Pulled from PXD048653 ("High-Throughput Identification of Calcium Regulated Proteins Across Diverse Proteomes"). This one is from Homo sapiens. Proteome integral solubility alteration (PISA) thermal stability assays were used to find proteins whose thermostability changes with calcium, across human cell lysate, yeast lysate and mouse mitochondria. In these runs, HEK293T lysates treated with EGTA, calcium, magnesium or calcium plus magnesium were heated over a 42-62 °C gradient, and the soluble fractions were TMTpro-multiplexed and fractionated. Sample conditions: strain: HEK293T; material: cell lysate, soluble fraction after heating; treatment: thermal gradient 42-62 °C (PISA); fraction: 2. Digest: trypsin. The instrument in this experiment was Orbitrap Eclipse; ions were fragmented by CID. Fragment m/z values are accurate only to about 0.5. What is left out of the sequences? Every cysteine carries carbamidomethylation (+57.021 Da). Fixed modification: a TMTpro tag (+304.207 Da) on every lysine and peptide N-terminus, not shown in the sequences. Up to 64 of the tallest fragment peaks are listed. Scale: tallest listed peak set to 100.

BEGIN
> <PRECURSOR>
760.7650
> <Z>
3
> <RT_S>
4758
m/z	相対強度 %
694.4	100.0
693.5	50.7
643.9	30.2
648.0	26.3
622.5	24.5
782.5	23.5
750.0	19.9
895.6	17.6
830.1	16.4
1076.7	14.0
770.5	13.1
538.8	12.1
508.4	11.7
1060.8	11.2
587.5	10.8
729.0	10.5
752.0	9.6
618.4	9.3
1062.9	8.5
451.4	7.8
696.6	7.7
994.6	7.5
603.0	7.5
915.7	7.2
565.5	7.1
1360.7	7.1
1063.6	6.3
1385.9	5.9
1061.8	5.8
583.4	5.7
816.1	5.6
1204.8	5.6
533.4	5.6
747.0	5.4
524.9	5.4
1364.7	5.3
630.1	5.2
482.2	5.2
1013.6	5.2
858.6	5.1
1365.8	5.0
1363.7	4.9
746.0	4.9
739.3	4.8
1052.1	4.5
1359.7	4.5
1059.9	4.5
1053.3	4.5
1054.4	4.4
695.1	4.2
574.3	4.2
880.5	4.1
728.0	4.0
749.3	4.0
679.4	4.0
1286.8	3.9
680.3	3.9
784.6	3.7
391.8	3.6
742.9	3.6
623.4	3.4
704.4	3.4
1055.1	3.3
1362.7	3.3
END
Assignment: RVCENIPIVLCGNK - 99%
Mods: only the fixed ones | Mass error: -0.3 ppm | Backbone bonds with an ion: 8 of 13 | Source protein: GTP-binding nuclear protein Ran (RAN, P62826) | Neutral mass: 2279.273 Da | Peptide ends: one end was not made by the enzyme
Fragment assignments: 391.8 y_4++, 451.4 y_1+, 538.8 b_6++, 565.5 y_2+, 587.5 b_7++, 603.0 y_8++, 622.5 y_3+, 623.4 y_3+ iso1, 643.9 b_8++, 693.5 b_9++, 750.0 b_10++, 782.5 y_4+, 830.1 b_11++, 858.6 b_12++, 895.6 y_5+, 915.7 b_13++, 994.6 y_6+, 1076.7 b_6+, 1204.8 y_8+, 1286.8 b_8+, 1385.9 b_9+